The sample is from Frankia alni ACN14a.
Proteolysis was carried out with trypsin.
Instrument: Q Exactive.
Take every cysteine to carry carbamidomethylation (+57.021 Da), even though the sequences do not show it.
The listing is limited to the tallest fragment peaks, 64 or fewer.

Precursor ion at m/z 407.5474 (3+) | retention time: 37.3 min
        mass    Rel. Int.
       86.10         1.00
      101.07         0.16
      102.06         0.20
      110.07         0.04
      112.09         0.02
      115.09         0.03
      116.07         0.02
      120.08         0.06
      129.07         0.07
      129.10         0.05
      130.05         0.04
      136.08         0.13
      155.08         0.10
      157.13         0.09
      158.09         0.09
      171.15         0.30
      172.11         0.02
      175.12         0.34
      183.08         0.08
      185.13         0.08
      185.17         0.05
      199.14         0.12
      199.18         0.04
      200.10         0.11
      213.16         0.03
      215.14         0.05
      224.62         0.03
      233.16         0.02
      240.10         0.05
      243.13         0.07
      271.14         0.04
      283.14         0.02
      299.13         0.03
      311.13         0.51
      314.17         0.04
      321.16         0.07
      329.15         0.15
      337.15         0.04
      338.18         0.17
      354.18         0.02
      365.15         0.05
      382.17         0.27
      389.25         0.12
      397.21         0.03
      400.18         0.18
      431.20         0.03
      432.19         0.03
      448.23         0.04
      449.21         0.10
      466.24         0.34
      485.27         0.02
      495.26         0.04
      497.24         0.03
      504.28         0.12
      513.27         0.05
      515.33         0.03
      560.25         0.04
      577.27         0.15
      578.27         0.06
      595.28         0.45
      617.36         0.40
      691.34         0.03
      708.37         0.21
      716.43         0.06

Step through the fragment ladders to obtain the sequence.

The precursor has m/z 407.5474 and charge 3+, which gives a neutral mass of 1219.620 Da.

y-ion ladder, read starting at the C-terminus, from H2O plus a proton (19.018):
y1 175.12: +156.10 = R
y2 338.18: +163.06 = Y
y3 466.24: +128.06 = Q
y4 595.28: +129.04 = E
y5 708.37: +113.09 = L/I
From the final y ion to the full peptide (MH+): 512.26 = a gap, left open

Reading the b ions from the N-terminus, with a proton (1.007) as the start:
b ion 329.15: +328.14 = a gap, left open
b ion 400.18: +71.03 = A
b ion 513.27: +113.09 = L/I

Combined: [328.14 Da]ALLEQYR. These steps give only the mass of each gap. Leu and Ile weigh the same, so both are written L.

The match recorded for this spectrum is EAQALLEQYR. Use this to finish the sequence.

EAQ accounts for the 328.14 gap (calc. 328.138).
Calculated mass 1219.620 Da; observed 1219.620 Da.

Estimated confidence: confident, 99%
Peaks accounted for:
175.12	y1+ +R
338.18	y2+ +Y
466.24	y3+ +Q
595.28	y4+ +E
708.37	y5+ +L
329.15	b3+ +EAQ
400.18	b4+ +A
513.27	b5+ +L
158.09	y1-NH3+
321.16	y2-NH3+
448.23	y3-H2O+
449.21	y3-NH3+
577.27	y4-H2O+
691.34	y5-NH3+
183.08	b2-H2O+
311.13	b3-H2O+
382.17	b4-H2O+
495.26	b5-H2O+
102.06	a1+
485.27	a5+
157.13	internal AL-CO
172.11	internal AQ-CO
185.13	internal AL
200.10	internal AQ
215.14	internal LE-CO
243.13	internal LE
271.14	internal AQA
86.10	imm. L/I
101.07	imm. Q
112.09	imm. R-NH3
136.08	imm. Y